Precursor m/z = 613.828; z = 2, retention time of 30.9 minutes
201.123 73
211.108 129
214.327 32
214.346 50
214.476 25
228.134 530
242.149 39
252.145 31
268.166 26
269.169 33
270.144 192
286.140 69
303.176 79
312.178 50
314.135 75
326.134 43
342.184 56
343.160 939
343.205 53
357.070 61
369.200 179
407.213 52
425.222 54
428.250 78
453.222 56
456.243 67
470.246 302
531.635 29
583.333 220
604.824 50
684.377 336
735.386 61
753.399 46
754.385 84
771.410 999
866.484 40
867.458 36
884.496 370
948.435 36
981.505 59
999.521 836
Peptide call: GK(ac)DISTITGHR
Probability correct: 95%
Formula: C51H87N17O18; Calculated mass: 1225.6415 Da; Share of listed intensity explained: 85%; Cleavages seen: 8 of 10; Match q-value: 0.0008; Organism: Homo sapiens; Order not fixed by the main ion series: G1-K2, H10-R11
Fragment matches: 201.123 is internal IS, 211.108 is b2-17, 228.134 is b2, 286.140 is internal K(ac)D, 312.178 is y2, 326.134 is b3-17, 343.160 is b3, 369.200 is y3, 428.250 is a4, 453.222 is y4-17, 456.243 is b4, 470.246 is y4, 583.333 is y5, 604.824 is p-18^2, 684.377 is y6, 753.399 is y7-18, 754.385 is y7-17, 771.410 is y7, 866.484 is y8-18, 867.458 is y8-17, 884.496 is y8, 981.505 is y9-18, 999.521 is y9

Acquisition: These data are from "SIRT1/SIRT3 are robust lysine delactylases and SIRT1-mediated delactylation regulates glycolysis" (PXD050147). Species of origin: Homo sapiens. Sample details: strain: HepG2; material: cells; health: hepatoblastoma; genotype: wild type; extract: lysine acetylation peptide enrichment (pan anti-Kac). Protein digestion was performed with trypsin. Peptides were fragmented with HCD and the spectra were recorded on Q Exactive HF.